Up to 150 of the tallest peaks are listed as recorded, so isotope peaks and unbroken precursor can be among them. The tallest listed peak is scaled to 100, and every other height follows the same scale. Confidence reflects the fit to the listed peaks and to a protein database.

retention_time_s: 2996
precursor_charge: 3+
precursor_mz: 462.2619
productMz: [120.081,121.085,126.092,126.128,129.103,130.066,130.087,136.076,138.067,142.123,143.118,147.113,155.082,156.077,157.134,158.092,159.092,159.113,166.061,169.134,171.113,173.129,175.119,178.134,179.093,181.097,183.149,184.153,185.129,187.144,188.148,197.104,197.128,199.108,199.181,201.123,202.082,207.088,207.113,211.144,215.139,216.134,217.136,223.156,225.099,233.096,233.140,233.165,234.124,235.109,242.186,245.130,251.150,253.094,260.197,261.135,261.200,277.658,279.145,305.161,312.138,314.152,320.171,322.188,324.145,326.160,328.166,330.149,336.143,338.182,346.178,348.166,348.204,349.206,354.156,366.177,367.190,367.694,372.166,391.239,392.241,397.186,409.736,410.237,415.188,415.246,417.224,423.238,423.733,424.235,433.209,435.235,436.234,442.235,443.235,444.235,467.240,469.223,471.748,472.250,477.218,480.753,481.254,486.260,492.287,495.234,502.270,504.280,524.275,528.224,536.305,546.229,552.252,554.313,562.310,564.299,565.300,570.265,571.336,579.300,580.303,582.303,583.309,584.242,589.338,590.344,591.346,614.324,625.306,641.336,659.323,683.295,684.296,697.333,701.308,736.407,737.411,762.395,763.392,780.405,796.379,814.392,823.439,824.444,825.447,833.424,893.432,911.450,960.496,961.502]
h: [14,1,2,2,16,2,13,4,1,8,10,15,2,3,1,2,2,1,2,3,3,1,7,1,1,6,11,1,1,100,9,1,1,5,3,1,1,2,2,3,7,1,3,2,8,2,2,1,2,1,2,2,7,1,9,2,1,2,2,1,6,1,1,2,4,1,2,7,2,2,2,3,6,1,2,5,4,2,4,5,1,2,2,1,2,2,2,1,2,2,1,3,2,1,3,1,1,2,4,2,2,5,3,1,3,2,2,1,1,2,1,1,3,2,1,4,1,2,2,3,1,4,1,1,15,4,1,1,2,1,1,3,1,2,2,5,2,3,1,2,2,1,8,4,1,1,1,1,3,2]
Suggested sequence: TLPLHSFPTMLK, 0.99
Modified residues: none; Formula: C65H105N15O16S; Theoretical neutral mass: 1383.7584 Da; Precursor error: +3.9 ppm; Intensity explained: 67%; Source protein: Ubinuclein-2 (UBN2, Q6ZU65); Neutral mass: 1383.764 Da; Residues whose order the peaks leave open: T1-L2, P3-L4
Interpreted peaks: 120.081 immonium F, 121.085 immonium F M+1, 129.103 y1-H2O, 130.087 y1-NH3, 147.113 y1, 171.113 PT-CO internal, 181.097 PT-H2O internal, 183.149 LP-CO internal, 184.153 LP-CO internal M+1, 187.144 a2, 188.148 a2 M+1, 197.104 HS-CO internal, 197.128 b2-H2O, 199.108 PT internal, 207.088 HS-H2O internal, 207.113 SF-CO internal, 211.144 LP internal, 215.139 b2, 223.156 LH-CO internal, 225.099 HS internal, 233.096 TM internal, 235.109 SF internal, 242.186 y2-H2O, 245.130 FP internal, 251.150 LH internal, 260.197 y2, 261.200 y2 M+1, 312.138 PTM-H2O internal, 320.171 LHS-H2O internal, 328.166 FPT-H2O internal, 330.149 PTM internal, 338.182 LHS internal, 346.178 FPT internal, 348.204 PLH internal, 349.206 PLH internal M+1, 354.156 HSF-H2O internal, 372.166 HSF internal, 391.239 y3, 392.241 y3 M+1, 433.209 SFPT internal, 435.235 PLHS internal, 443.235 PTML internal, 444.235 PTML internal M+1, 469.223 HSFP internal, 471.748 y8-H2O²⁺, 472.250 y8-H2O²⁺ M+1, 477.218 FPTM internal, 480.753 y8²⁺, 481.254 y8²⁺ M+1, 492.287 y4, 582.303 PLHSF internal, 583.309 PLHSF internal M+1, 589.338 y5, 590.344 y5 M+1, 591.346 y5 M+2, 736.407 y6, 737.411 y6 M+1, 823.439 y7, 824.444 y7 M+1, 825.447 y7 M+2, 960.496 y8, 961.502 y8 M+1

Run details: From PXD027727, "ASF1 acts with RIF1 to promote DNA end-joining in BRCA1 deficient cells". The sample under study is from Homo sapiens. Sample details: strain: HEK293T; material: cells; genotype: overexpression of SFB-tagged ASF1A; treatment: bait: SFB-ASF1A; extract: tandem affinity purification. The proteins had been digested by trypsin. Instrument = Q Exactive HF; fragmentation = HCD.